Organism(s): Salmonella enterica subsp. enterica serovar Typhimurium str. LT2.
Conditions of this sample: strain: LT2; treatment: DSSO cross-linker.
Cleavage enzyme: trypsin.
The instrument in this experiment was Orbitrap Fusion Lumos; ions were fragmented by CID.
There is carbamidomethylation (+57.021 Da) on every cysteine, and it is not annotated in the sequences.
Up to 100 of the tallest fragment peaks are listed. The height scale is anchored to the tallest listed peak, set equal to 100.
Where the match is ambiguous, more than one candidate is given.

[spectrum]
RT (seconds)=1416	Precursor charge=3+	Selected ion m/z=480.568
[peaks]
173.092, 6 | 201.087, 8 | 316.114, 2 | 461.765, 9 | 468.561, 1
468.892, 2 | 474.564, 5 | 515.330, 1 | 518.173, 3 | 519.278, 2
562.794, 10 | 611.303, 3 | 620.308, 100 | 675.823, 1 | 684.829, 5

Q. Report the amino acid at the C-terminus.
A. Arginine (R).

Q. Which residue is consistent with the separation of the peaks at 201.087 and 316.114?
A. The distance between the peaks is 115.027, which fits the residue mass of aspartate (D), 115.027.

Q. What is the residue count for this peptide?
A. Length: 13 residues.

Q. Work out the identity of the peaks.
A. 620.308 = y11^2; 562.794 = y10^2; 461.765 = y8^2; 201.087 = b2; 173.092 = a2; 474.564 = p-H2O^3; 684.829 = y12^2; 611.303 = y11-H2O^2; 518.173 = b5; 316.114 = b3; 519.278 = y9^2; 675.823 = y12-H2O^2; 515.330 = y4

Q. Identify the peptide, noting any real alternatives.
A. AEDSDAHQANIIR
Probability: 99%
Other possibilities: none found